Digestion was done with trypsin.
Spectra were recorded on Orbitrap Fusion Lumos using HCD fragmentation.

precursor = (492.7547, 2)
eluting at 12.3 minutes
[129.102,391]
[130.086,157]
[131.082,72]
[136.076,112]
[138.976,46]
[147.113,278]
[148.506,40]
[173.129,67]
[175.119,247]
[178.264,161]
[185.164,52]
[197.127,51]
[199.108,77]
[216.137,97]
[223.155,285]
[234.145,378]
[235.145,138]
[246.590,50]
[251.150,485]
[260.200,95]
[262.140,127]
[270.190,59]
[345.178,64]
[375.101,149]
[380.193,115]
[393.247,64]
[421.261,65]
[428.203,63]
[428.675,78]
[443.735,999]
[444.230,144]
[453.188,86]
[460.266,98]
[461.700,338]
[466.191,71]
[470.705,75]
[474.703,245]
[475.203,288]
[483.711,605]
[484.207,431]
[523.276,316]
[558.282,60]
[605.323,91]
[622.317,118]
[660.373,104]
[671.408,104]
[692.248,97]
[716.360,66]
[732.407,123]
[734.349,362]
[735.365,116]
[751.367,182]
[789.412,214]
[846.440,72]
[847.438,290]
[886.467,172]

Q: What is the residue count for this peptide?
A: 8 residues.

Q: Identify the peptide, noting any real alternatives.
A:
#1 HLEIEESK (prob. 99%)

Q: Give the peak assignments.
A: y1-H2O at 129.102 | y1-NH3 at 130.086 | y1 at 147.113 | y2-H2O at 216.137 | a2 at 223.155 | y2 at 234.145 | b2 at 251.150 | y3-H2O at 345.178 | b3 at 380.193 | y4-NH3 at 475.203 | y5 at 605.323 | b5 at 622.317 | y6-H2O at 716.360 | y6 at 734.349 | b6 at 751.367 | y7 at 847.438

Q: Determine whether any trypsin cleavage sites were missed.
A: The peptide contains none.

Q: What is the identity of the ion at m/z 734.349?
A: m/z 734.349 is assigned as y6, that is, the last 6 residues (EIEESK), charge 1+.